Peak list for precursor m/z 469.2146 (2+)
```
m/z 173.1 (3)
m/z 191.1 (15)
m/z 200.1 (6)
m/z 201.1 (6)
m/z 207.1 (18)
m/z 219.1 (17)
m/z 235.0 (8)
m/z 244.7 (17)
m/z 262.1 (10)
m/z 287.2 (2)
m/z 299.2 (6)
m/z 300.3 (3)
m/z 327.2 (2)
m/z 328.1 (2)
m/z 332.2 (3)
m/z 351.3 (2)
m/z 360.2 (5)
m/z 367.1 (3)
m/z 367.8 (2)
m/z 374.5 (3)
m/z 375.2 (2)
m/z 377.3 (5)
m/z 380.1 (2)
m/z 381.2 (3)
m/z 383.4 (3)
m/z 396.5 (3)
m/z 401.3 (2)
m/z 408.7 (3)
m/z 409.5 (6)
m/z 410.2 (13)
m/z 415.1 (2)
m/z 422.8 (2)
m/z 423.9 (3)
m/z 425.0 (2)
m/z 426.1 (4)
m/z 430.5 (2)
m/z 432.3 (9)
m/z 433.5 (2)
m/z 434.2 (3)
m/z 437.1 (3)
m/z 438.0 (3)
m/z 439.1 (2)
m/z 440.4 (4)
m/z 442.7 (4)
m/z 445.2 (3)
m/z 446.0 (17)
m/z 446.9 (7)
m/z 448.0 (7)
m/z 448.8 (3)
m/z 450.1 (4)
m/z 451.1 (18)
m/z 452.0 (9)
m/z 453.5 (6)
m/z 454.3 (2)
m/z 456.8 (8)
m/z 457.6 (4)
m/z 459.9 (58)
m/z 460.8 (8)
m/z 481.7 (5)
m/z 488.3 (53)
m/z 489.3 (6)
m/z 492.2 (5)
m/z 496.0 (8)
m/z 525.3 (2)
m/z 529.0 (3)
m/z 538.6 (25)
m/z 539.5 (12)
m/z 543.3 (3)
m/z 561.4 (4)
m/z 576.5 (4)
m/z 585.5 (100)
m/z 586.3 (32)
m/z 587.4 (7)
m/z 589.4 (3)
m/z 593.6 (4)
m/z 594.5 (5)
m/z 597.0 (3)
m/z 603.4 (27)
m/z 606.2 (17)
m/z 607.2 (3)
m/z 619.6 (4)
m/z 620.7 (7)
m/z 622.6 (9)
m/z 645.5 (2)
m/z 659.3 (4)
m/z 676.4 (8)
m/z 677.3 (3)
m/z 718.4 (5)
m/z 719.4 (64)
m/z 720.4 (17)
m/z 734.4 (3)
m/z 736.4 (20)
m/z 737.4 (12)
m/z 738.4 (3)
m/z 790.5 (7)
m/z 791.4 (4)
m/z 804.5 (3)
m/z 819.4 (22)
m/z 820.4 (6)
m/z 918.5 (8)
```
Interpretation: FALNDDDK (near certain, 99%)
Modifications: none
Calculated monoisotopic mass: 936.4189 Da
Precursor error: -4.5 ppm
Intensity explained: 25%
Bonds covered: 4 of 7
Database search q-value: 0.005
Stretches of unproven order: F1-A2, D7-K8
Ion assignments: 191.1 -> a2; 201.1 -> b2-H2O; 219.1 -> b2; 262.1 -> y2; 332.2 -> b3; 459.9 -> precursor-H2O^2+; 492.2 -> y4; 543.3 -> b5-H2O; 606.2 -> y5; 607.2 -> y5 M+1; 659.3 -> b6-NH3; 676.4 -> b6; 677.3 -> b6 M+1; 719.4 -> y6; 720.4 -> y6 M+1

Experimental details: Species sampled: Clostridioides difficile 050-P50-2011. The sample: material: cells (cytoplasmic proteome); genotype: wild type; treatment: high iron; dose: 15 µM iron; time: exponential growth phase; medium: Clostridium difficile minimal medium (CDMM). The digest was prepared with trypsin. Peptides were fragmented with CID and the spectra were recorded on LTQ Orbitrap Elite. Fragment masses are of low resolution, good to about 0.5 m/z.